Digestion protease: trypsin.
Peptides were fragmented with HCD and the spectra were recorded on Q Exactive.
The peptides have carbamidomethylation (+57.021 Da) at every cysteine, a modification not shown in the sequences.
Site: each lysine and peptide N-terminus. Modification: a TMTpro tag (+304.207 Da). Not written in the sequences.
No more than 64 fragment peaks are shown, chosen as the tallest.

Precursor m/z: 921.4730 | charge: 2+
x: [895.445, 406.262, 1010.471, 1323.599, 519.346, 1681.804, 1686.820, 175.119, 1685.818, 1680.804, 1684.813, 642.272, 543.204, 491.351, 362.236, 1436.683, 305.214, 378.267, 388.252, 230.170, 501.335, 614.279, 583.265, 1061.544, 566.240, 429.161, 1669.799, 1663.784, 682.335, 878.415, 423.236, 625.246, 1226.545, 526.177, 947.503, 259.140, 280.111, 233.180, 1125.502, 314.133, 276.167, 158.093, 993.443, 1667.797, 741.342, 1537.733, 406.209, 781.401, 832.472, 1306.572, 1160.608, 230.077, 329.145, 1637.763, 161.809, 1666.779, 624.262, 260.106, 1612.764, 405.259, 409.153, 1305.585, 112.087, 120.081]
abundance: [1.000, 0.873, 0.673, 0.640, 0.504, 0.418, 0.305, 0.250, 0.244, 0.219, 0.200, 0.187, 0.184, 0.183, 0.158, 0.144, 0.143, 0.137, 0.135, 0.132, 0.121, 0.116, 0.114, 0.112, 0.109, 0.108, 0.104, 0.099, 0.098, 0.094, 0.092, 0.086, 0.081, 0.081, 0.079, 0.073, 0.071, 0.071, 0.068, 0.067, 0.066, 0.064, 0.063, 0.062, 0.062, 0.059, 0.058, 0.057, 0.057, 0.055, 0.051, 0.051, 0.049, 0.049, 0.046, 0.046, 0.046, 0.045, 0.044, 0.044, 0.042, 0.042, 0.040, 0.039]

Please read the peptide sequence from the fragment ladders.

Precursor m/z = 921.4730, charge = 2+, neutral mass = 1840.931 Da.

y ladder, read from the C-terminal end, beginning with water plus a proton (19.018):
y1 175.119: +156.101 = R
y2 276.167: +101.048 = T
y3 423.236: +147.069 = F
y4 583.265: +160.029 = C(+57.02)
y5 682.335: +99.070 = V
y6 781.401: +99.066 = V
y7 895.445: +114.044 = N
y8 1010.471: +115.026 = D
y9 1125.502: +115.031 = D
y10 1226.545: +101.043 = T
y11 1323.599: +97.054 = P
y12 1436.683: +113.084 = L/I
Beyond the last y ion, up to the whole peptide (MH+): 405.26 = T with the terminal +304.21

b ladder as read from the N-terminus, with a proton (1.007) as the base:
b1 406.262: +405.255 = T with the terminal +304.21
b2 519.346: +113.084 = L/I
b(n) 832.472: +313.126 = an open gap
b(n) 947.503: +115.031 = D
b(n) 1061.544: +114.041 = N
b(n) 1160.608: +99.064 = V

Match = TIPTDDNVVCFTR, mass (calc.) = 1840.931 Da. The mass differences alone cannot distinguish L from I.

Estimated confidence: firm
Peak annotations: 112.09 (imm(R-NH3)); 120.08 (imm(F)); 158.09 (y1-NH3); 175.12 (y1); 230.08 (DN internal); 259.14 (y2-NH3); 260.11 (VC internal); 276.17 (y2); 305.21 (intact tag); 314.13 (PTD internal); 329.15 (DNV internal); 378.27 (a1); 406.21 (y3-NH3); 406.26 (b1); 409.15 (CFT internal); 423.24 (y3); 429.16 (PTDD internal); 491.35 (a2); 501.34 (b2-H2O); 519.35 (b2); 543.20 (PTDDN internal); 566.24 (y4-NH3); 583.27 (y4); 642.27 (PTDDNV internal); 682.34 (y5); 781.40 (y6); 832.47 (b5); 878.42 (y7-NH3); 895.45 (y7); 947.50 (b6); 993.44 (y8-NH3); 1010.47 (y8); 1061.54 (b7); 1125.50 (y9); 1160.61 (b8); 1226.55 (y10); 1305.59 (y11-H2O); 1306.57 (y11-NH3); 1323.60 (y11); 1436.68 (y12)